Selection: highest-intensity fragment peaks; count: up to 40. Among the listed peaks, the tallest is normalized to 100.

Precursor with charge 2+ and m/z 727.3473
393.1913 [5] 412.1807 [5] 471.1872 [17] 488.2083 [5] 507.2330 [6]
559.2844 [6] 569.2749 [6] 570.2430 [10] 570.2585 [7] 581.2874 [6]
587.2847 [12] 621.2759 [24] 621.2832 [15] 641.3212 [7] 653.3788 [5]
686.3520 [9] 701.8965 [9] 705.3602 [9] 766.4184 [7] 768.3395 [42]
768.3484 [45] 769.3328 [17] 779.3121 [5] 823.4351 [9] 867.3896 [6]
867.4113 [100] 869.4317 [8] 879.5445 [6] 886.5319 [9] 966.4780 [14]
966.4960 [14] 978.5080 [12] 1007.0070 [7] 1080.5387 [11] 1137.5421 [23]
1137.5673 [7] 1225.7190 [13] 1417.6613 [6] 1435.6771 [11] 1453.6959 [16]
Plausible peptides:
- ASSAGNVVFNNSMR (confident)
Molecular formula: C59H96N20O21S
Theoretical neutral mass: 1452.6780 Da
Mass error: +1.4 ppm
Intensity explained: 49%
Bonds covered: 7 of 13
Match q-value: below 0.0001
Residues the ladder does not order: A1-A4, G5-N6, S12-R14
Peak labels:
393.1913  y3+
507.2330  y4+
621.2759  y5+
768.3484  y6+
867.4113  y7+
966.4780  y8+
1137.5421  y10+
569.2749  y10++
488.2083  b6+
587.2847  b7+
686.3520  b8+
471.1872  b6-NH3+
559.2844  a7+

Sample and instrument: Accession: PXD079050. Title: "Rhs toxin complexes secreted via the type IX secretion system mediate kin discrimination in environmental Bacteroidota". Sample origin: Chryseobacterium nematophagum. Conditions of this sample: material: culture supernatant (secreted proteins); genotype: wild type; time: overnight culture; extract: TCA precipitation. The protein sample was treated with trypsin for digestion. Spectra were acquired on timsTOF HT.